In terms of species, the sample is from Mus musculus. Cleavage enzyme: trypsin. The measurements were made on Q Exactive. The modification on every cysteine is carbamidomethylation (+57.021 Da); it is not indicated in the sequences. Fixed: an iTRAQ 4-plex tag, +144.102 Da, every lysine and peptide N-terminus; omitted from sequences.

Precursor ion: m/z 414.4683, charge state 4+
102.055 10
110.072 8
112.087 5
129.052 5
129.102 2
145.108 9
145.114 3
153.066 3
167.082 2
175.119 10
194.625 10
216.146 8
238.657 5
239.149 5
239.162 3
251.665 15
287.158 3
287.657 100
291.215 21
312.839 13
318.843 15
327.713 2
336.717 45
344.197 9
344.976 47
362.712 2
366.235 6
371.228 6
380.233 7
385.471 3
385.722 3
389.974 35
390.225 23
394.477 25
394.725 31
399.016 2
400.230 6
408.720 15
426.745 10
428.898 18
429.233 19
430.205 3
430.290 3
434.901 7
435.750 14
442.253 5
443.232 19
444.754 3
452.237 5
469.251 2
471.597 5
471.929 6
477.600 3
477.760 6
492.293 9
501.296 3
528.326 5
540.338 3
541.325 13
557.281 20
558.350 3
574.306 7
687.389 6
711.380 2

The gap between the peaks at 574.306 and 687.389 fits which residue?
The gap equals 113.083 and corresponds to leucine or isoleucine (L/I), which has a residue mass of 113.084.

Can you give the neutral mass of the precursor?
1653.844 Da, which is the difference m/z − 1.00728 multiplied by 4.

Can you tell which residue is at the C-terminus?
That is lysine (K).

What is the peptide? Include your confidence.
- SRADLES[Phospho]PQRK, probability 99%

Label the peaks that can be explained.
287.657 = b4++, 336.717 = y4++, 389.974 = prec-H3PO4++++, 390.225 = prec-H3PO4++++ isotope, 291.215 = y1, 557.281 = b4-NH3, 443.232 = b7-H3PO4++, 408.720 = b6++, 435.750 = y6-H3PO4++, 102.055 = E immonium, 194.625 = b2++, 145.108 = tag ion, 492.293 = y7-H3PO4++, 344.197 = b5++, 574.306 = b4, 687.389 = b5, 371.228 = y5-H3PO4++, 112.087 = R-NH3 immonium, 442.253 = b3-NH3, 558.350 = y3-NH3, 430.290 = y2-NH3